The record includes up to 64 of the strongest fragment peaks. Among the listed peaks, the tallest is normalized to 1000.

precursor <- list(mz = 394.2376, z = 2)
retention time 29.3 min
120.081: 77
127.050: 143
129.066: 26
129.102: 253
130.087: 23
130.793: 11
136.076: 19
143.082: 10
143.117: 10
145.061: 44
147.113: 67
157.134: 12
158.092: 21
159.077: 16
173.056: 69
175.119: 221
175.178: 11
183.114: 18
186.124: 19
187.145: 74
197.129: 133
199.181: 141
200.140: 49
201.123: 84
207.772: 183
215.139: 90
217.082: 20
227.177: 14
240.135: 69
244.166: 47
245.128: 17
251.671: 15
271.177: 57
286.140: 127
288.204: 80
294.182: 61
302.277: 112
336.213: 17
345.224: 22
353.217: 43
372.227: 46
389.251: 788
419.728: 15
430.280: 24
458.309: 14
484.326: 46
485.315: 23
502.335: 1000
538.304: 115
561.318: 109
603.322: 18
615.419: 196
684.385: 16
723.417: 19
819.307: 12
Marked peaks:
175.12 → y1 +R
288.20 → y2 +I
389.25 → y3 +T
502.34 → y4 +I
251.67 → y4 2+
615.42 → y5 +I
173.06 → b2 +GD
286.14 → b3 +I
158.09 → y1-NH3
271.18 → y2-NH3
372.23 → y3-NH3
484.33 → y4-H2O
145.06 → a2
187.15 → internal IT-CO
197.13 → internal IT-H2O
199.18 → internal II-CO
215.14 → internal IT
227.18 → internal II
Peptide matches:
* GDIITIR (0.99)
Theoretical neutral mass: 786.4600 Da
Mass error: +0.9 ppm
Intensity explained: 64%
Cleavages seen: 5 of 6
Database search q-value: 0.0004
Neutral mass: 786.461 Da

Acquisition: Organism(s): Homo sapiens. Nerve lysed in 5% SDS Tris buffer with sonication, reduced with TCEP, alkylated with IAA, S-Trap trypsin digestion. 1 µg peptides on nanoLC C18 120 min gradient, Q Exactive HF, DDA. Conditions of this sample: material: sural nerve. The proteins were cleaved with trypsin. The mass spectrometer used was Q Exactive HF, with HCD as the fragmentation method.